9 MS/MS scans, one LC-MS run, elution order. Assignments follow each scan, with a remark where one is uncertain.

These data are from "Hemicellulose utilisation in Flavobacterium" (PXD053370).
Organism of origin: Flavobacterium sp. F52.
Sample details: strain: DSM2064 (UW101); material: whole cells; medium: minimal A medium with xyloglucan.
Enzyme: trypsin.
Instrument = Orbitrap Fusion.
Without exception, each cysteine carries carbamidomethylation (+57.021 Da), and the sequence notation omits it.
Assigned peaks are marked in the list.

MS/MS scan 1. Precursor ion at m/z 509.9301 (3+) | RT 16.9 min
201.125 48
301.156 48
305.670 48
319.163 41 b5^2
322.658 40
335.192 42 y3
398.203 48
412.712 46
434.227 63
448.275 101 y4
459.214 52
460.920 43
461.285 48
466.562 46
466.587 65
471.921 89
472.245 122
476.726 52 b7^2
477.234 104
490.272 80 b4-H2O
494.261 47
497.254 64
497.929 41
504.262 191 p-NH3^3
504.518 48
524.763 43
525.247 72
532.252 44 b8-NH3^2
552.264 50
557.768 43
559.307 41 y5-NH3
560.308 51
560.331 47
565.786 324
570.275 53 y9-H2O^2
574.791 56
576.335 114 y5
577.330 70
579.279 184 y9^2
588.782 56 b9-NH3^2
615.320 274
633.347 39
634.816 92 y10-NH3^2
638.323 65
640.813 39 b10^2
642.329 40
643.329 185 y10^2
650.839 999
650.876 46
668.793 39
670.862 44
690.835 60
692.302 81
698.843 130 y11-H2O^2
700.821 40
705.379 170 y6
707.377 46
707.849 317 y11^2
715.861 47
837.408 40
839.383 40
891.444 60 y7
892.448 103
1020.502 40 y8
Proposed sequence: LEKHEWEQLSTK
Conf.: 99%
Mods: none | Matched intensity: 34% | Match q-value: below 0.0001 | Residues whose order the peaks leave open: T11-K12

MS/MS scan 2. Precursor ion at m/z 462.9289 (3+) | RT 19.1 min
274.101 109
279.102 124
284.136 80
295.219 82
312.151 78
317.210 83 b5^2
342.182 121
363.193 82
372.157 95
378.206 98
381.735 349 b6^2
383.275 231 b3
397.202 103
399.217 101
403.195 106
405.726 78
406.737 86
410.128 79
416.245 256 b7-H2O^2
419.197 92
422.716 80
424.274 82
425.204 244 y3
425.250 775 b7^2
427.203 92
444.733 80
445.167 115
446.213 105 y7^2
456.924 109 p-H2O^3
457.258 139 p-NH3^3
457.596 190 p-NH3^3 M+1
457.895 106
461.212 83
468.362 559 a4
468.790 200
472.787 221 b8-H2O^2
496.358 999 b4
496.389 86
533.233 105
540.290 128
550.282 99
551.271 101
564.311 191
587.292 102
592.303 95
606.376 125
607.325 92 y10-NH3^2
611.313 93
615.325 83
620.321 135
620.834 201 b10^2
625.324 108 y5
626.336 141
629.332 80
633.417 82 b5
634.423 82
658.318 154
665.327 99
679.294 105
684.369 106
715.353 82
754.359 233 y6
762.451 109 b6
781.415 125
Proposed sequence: RLIIHESIYDK
Conf.: 99%
Mods: none | Matched intensity: 52% | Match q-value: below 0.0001 | Residues whose order the peaks leave open: R1-I3, Y9-D10

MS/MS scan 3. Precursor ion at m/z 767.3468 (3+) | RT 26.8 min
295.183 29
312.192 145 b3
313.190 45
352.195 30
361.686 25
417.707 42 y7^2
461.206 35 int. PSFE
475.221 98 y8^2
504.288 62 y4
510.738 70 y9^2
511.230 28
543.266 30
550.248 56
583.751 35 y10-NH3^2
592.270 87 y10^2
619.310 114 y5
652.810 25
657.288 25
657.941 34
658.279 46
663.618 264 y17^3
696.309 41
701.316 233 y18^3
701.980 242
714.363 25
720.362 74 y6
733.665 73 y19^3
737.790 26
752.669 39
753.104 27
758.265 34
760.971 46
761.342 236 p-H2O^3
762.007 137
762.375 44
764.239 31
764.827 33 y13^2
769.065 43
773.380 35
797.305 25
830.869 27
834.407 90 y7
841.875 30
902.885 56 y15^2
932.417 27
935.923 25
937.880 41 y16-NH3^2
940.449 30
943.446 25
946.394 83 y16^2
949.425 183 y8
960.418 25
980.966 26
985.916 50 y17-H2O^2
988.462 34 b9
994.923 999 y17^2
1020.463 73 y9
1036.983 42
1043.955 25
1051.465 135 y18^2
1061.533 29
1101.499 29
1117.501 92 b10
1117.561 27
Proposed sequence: TPLPSFEESEYADNTDSNKR
Conf.: 99%
Mods: none | Matched intensity: 69% | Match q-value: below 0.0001 | Residues whose order the peaks leave open: F6-E7, E8-S9, S17-R20

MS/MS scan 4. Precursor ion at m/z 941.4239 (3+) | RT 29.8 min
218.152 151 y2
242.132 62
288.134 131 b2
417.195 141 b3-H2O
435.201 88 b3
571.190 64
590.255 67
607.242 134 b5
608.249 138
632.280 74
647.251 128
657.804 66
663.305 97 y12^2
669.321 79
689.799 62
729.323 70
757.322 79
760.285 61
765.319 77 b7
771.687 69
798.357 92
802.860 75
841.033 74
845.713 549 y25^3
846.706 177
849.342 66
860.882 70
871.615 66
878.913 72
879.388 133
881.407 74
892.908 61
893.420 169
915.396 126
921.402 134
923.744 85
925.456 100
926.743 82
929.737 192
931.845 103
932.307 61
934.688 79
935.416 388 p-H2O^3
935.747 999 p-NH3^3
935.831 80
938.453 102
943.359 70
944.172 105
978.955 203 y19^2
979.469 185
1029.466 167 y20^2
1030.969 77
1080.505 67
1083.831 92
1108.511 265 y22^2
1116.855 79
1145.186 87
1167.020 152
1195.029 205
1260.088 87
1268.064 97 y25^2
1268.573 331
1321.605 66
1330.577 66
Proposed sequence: WTFGDGTTGDGTTVTHTYNAAGTYEAK
Conf.: 90%
Mods: none | Matched intensity: 41% | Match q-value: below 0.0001 | Residues whose order the peaks leave open: W1-T2, G4-D5, G6-T7, G9-T15, H16-E25, A26-K27

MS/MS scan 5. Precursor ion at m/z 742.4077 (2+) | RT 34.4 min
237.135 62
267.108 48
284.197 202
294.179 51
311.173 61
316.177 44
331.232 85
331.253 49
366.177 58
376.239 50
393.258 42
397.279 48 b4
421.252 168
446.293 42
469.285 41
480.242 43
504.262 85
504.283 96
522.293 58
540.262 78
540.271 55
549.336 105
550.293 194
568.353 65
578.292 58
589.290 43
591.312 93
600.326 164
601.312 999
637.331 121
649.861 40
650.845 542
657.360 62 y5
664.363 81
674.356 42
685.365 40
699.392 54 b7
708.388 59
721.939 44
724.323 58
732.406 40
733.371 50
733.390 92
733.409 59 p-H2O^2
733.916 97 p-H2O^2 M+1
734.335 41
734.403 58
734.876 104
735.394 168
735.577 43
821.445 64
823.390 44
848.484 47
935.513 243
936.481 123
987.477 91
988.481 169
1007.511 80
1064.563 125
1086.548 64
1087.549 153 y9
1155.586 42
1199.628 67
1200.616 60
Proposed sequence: IAIVNTSQYLFSK
Conf.: 70%
Not ruled out: other - 30%
Likely also present: GLILVDTKYEFGK, charge 2, m/z 741.91; its peaks: b3 284.197, y4 480.242, y8 987.477, y9 1086.548, y10 1199.628

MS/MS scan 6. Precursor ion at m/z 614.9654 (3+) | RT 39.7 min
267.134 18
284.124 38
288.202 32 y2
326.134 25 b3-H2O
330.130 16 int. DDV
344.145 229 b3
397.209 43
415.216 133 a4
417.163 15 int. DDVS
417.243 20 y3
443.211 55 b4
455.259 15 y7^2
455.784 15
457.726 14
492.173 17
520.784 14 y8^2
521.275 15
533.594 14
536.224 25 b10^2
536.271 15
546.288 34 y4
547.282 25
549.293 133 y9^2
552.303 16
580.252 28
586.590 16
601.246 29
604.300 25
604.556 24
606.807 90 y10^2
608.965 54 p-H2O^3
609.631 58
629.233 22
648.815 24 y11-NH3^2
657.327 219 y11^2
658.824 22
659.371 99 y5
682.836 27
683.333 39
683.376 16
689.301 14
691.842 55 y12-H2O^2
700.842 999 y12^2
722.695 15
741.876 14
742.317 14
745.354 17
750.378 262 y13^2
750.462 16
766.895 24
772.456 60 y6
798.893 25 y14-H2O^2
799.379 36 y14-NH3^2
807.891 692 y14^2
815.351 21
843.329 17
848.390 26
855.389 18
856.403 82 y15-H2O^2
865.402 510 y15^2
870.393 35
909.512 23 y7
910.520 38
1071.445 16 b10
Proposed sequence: LDDVSTDGMHLIEEIR
Conf.: 99%
Mods: none | Matched intensity: 83% | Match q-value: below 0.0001 | Residues whose order the peaks leave open: I15-R16

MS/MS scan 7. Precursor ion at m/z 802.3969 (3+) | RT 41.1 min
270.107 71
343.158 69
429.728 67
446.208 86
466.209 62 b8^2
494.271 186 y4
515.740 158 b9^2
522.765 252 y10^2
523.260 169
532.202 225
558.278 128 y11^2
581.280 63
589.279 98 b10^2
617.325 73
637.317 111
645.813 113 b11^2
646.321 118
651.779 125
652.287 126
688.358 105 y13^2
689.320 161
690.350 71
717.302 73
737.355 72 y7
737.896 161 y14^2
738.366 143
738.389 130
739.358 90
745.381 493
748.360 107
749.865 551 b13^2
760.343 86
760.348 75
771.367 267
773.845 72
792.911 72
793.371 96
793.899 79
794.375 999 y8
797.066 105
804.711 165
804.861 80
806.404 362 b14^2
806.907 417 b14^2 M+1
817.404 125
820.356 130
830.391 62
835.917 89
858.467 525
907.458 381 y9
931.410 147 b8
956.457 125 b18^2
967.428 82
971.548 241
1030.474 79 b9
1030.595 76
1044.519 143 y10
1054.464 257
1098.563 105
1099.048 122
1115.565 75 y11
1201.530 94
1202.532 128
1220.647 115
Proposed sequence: RNSTDLEDVFLAHIGGADTFAR
Conf.: 90%
Mods: none | Matched intensity: 44% | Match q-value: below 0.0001 | Residues whose order the peaks leave open: R1-D8, G16-D18, T19-R22
Likely also present: MKDAPEVPGDFDMILQNAEGVK, charge 3, m/z 802.05; its peaks: b4 446.208, y6 617.325, y7 745.381, b7 771.367, y8 858.467, y9 971.548

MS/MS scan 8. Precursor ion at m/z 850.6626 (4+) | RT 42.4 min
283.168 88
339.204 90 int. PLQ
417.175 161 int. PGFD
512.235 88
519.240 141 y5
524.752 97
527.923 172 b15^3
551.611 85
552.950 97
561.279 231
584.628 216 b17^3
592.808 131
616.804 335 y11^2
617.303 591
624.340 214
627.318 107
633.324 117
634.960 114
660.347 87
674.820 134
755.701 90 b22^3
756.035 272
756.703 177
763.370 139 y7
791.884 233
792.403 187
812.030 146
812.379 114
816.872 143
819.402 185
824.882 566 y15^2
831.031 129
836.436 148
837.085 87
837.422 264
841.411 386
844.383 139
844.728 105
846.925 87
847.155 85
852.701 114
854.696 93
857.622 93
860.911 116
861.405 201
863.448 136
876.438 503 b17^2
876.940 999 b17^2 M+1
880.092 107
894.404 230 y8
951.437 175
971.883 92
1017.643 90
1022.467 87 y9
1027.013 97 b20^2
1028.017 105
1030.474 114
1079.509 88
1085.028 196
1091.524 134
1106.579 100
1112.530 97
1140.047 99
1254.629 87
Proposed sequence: STKEPASHWITGTQGVAPGFDPLQMMIDEAGK
Conf.: 90%
Mods: none | Matched intensity: 34% | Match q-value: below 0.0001 | Residues whose order the peaks leave open: S1-G15, V16-A17, P18-F20, M26-I27, D28-K32

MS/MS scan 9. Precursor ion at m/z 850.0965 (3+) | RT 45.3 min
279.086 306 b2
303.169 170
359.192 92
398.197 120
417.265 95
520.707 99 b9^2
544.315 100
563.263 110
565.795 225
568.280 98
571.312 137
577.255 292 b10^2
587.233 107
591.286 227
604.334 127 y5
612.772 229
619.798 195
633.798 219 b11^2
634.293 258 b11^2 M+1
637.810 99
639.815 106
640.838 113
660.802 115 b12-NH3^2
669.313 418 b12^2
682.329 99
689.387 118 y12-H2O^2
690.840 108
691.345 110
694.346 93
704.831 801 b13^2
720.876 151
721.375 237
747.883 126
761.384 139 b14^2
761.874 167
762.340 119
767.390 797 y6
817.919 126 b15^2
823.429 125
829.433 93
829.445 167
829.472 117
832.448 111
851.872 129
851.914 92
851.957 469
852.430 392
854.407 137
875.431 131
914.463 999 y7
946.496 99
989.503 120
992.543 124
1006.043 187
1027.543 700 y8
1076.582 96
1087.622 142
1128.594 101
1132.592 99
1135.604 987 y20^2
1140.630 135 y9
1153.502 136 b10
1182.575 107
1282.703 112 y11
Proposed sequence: M(ox)MPYSDKGNLIAAILFYENTLK
Conf.: 55%
Not ruled out: MM(ox)PYSDKGNLIAAILFYENTLK - 35%
The peaks do not settle the modification site.